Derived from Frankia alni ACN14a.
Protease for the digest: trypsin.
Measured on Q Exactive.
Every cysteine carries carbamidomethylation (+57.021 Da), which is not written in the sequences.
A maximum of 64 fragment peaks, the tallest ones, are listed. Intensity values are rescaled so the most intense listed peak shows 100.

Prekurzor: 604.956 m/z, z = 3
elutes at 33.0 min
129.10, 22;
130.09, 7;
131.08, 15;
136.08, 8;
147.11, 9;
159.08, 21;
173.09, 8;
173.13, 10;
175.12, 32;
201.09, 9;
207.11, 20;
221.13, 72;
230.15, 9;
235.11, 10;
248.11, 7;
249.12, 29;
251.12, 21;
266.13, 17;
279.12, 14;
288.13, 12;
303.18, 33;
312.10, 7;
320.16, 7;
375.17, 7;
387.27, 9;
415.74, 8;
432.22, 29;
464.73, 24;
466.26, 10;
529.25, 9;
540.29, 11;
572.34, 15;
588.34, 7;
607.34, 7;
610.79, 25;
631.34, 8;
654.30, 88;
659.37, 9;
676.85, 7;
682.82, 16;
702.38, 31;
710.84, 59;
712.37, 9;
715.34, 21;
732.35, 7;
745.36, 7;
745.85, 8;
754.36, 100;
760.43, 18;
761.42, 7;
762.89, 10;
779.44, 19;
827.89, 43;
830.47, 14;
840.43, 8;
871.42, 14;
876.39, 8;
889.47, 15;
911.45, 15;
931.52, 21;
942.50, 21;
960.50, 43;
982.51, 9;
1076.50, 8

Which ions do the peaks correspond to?
131.08 → a_2
136.08 → immonium Y
159.08 → b_2
175.12 → y_1
207.11 → int. SF-28
235.11 → int. SF
288.13 → b_3-18
303.18 → y_2
375.17 → b_4-18
432.22 → y_3
464.73 → y_8^2
529.25 → y_9^2
610.79 → y_10^2
654.30 → y_11^2
710.84 → y_12^2
715.34 → y_6
745.36 → y_13-18^2
745.85 → y_13-17^2
754.36 → y_13^2
827.89 → y_14^2
871.42 → y_15^2

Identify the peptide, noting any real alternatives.
#1 ASFSLSYEGRPADEQR (0.99)
Further peaks fit a co-eluting peptide: MFTKAEDVLR, charge 2, m/z 605.32; its peaks: b_2 279.12, y_3 387.27, y_5 631.34, y_6 702.38, y_7 830.47, y_8 931.52